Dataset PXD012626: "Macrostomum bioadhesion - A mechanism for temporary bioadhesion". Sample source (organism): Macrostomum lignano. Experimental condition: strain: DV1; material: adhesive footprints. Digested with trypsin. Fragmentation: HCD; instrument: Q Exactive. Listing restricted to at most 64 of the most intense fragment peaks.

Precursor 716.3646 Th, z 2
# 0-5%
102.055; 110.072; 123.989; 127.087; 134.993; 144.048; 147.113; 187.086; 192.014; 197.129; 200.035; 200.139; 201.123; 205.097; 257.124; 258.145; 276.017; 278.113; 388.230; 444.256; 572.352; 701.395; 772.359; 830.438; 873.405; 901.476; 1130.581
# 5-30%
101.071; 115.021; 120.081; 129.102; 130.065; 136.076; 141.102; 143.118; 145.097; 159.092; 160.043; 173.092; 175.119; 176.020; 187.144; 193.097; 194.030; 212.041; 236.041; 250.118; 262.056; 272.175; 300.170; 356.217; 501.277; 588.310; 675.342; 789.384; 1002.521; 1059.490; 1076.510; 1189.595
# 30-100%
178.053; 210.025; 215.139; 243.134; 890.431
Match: IEIWTNSSGPATR
Estimated confidence: very high, 99%
Other possibilities: none
Molecular formula: C62H98N18O21
Precursor mass error: -0.5 ppm
Backbone bonds with an ion: 9 of 12
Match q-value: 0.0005
Neutral mass: 1430.715 Da
Marked peaks:
mz,ion
175.119,y1
444.256,y4
501.277,y5
588.310,y6
675.342,y7
789.384,y8
890.431,y9
1076.510,y10
1189.595,y11
243.134,b2
356.217,b3
772.359,y8-NH3
873.405,y9-NH3
1059.490,y10-NH3
215.139,a2
102.055,imm(E)
159.092,imm(W)